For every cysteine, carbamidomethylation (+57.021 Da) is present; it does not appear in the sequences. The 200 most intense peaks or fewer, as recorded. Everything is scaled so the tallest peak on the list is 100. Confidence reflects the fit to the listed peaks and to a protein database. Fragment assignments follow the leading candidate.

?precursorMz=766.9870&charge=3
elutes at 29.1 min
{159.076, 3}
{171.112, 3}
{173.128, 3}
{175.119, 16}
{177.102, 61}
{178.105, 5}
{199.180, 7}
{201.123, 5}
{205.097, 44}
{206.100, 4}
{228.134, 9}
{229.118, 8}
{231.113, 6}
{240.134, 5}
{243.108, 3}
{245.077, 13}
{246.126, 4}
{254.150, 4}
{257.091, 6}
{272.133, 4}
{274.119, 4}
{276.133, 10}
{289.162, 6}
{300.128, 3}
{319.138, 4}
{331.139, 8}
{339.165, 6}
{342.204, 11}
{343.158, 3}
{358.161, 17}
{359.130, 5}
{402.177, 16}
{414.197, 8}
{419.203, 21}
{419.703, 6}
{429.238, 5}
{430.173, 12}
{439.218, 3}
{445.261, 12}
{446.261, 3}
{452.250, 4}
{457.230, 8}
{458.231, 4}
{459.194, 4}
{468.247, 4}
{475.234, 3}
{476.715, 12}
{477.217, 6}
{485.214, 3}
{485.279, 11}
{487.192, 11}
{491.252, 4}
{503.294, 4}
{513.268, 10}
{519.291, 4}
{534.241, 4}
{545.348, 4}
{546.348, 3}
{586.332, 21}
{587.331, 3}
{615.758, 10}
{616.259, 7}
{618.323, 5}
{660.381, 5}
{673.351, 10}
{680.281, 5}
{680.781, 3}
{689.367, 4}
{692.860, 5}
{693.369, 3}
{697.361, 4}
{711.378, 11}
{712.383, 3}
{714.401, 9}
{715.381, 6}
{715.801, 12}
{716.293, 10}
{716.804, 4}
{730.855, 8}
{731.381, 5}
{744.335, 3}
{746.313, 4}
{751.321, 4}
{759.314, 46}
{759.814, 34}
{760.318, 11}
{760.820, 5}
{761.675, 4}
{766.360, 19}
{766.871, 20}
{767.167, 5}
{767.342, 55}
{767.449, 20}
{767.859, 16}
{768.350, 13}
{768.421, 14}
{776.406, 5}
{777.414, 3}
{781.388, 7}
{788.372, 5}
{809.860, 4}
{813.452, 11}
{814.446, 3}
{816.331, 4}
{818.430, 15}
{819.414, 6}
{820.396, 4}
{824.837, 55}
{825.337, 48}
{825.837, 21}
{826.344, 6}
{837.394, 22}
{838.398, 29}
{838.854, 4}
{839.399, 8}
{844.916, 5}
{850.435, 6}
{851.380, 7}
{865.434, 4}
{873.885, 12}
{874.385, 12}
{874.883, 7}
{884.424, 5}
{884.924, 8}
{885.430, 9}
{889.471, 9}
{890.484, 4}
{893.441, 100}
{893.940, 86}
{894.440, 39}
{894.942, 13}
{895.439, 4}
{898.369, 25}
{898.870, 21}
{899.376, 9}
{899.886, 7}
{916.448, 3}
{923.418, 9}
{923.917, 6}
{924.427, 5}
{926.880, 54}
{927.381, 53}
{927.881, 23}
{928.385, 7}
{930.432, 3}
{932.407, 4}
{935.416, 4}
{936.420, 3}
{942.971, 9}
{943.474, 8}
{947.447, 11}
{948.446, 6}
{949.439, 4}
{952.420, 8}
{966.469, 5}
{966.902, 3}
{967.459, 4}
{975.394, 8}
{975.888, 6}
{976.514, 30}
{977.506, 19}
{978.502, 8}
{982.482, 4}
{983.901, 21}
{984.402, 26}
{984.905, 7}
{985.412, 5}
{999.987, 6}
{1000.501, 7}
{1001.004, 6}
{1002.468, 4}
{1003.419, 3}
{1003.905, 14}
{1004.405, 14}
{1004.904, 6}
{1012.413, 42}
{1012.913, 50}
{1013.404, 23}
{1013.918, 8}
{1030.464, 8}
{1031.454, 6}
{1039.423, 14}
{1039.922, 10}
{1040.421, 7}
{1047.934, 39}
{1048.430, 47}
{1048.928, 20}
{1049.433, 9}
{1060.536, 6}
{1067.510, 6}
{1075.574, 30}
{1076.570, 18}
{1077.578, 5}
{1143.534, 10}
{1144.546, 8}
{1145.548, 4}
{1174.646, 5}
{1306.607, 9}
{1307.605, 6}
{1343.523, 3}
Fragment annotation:
159.076  SA internal
175.119  y(1)
177.102  a(2)
178.105  a(2) 13C
205.097  b(2)
206.100  b(2) 13C
243.108  AGN internal
272.133  y(2)-NH3
276.133  b(3)
289.162  y(2)
300.128  AGNG internal
319.138  NGF internal
419.203  y(7) 2+
419.703  y(7) 2+ 13C
430.173  b(5)-NH3
445.261  y(3)
446.261  y(3) 13C
476.715  y(8) 2+
477.217  y(8) 2+ 13C
487.192  b(6)-NH3
615.758  y(10) 2+
616.259  y(10) 2+ 13C
680.281  y(11) 2+
680.781  y(11) 2+ 13C
715.801  y(12) 2+
759.314  y(13) 2+
759.814  y(13) 2+ 13C
760.318  y(13) 2+ 13C2
760.820  y(13) 2+ 13C3
824.837  y(14) 2+
825.337  y(14) 2+ 13C
825.837  y(14) 2+ 13C2
826.344  y(14) 2+ 13C3
837.394  y(7)
898.369  y(15) 2+
898.870  y(15) 2+ 13C
899.376  y(15) 2+ 13C2
926.880  y(16) 2+
927.381  y(16) 2+ 13C
927.881  y(16) 2+ 13C2
928.385  y(16) 2+ 13C3
952.420  y(8)
975.394  y(17)-NH3 2+
975.888  y(17)-NH3 2+ 13C
983.901  y(17) 2+
984.402  y(17) 2+ 13C
984.905  y(17) 2+ 13C2
985.412  y(17) 2+ 13C3
1003.905  y(18)-NH3 2+
1004.405  y(18)-NH3 2+ 13C
1004.904  y(18)-NH3 2+ 13C2
1012.413  y(18) 2+
1012.913  y(18) 2+ 13C
1039.423  y(19)-NH3 2+
1039.922  y(19)-NH3 2+ 13C
1040.421  y(19)-NH3 2+ 13C2
1047.934  y(19) 2+
1048.430  y(19) 2+ 13C
1048.928  y(19) 2+ 13C2
1049.433  y(19) 2+ 13C3
Plausible peptides:
* GFAGNGFMSAEYDDGGYDRNR [secure, 99%]
Modifications: none | Molecular formula: C97H135N29O35S | Calculated mass: 2297.9396 Da | Precursor error: -0.2 ppm | Explained intensity: 45% | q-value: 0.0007 | Protein match: Ribonuclease P protein subunit p25-like protein isoform X1 (LOC104247320, A0A1U7YQU3) | Location: 164-184 | Neutral mass: 2297.939 Da | Order not shown by the fragments: G1-F2, Y12-D13, G15-D18

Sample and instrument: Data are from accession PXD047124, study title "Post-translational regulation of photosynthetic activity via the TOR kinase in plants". Species sampled: Nicotiana benthamiana. Experimental condition: material: leaf; treatment: AZD-8055 (TOR inhibitor); dose: 10 µM. Protease used: trypsin. The measurements used Q Exactive as the mass spectrometer and HCD for fragmentation.